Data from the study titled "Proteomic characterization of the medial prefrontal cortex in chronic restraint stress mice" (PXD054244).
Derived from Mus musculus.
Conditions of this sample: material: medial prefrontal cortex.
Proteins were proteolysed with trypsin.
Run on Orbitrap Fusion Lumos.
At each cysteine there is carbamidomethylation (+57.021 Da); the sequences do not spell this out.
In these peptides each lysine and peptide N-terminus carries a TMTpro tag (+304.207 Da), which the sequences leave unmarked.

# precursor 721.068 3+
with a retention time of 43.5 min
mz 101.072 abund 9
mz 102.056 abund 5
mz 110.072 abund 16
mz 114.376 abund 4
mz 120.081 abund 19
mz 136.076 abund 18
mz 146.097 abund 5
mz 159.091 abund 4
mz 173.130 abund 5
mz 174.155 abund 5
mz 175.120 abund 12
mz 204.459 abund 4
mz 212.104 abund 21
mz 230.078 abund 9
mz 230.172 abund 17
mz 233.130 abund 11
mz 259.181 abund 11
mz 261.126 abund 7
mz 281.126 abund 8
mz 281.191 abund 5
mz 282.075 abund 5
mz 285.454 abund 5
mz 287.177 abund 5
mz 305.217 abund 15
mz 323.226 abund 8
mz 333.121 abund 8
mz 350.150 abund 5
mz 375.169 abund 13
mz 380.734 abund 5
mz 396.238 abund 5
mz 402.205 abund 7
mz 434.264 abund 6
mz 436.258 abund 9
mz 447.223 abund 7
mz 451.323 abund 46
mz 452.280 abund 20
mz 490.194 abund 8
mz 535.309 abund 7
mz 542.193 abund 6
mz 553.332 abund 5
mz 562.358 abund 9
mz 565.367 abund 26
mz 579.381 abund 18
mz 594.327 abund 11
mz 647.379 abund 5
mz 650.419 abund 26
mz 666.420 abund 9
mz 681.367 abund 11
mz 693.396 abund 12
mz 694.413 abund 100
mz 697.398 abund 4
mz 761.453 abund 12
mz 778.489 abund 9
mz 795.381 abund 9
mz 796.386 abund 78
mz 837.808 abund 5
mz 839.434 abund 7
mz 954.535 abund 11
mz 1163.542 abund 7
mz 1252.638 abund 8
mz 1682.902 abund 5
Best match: FLEPYNDSIQAQK (very high, 99%)
Mods: only the fixed ones | Molecular formula: C86[13C]14H155N19[15N]4O29 | Calculated mass: 2160.1712 Da | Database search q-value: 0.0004 | From protein: Sodium/potassium-transporting ATPase subunit beta-2 (Atp1b2, P14231) | Location: 113-125 | Species: Mus musculus | Neutral mass: 2160.182 Da | Order not shown by the fragments: P4-Y5, N6-I9
Peak identities: {"imm. Q": 101.07, "imm. E": 102.06, "imm. F": 120.08, "imm. Y": 136.08, "int ND": 230.08, "int PY-CO": 233.13, "int PY": 261.13, "tag ion": 305.22, "int PYN": 375.17, "y1": 451.32, "b1": 452.28, "int PYND": 490.19, "y2-NH3": 562.36, "b2": 565.37, "y2": 579.38, "y3": 650.42, "a3": 666.42, "b3": 694.41, "y4-NH3": 761.45, "y4": 778.49, "b5": 954.54, "b8-H2O": 1252.64}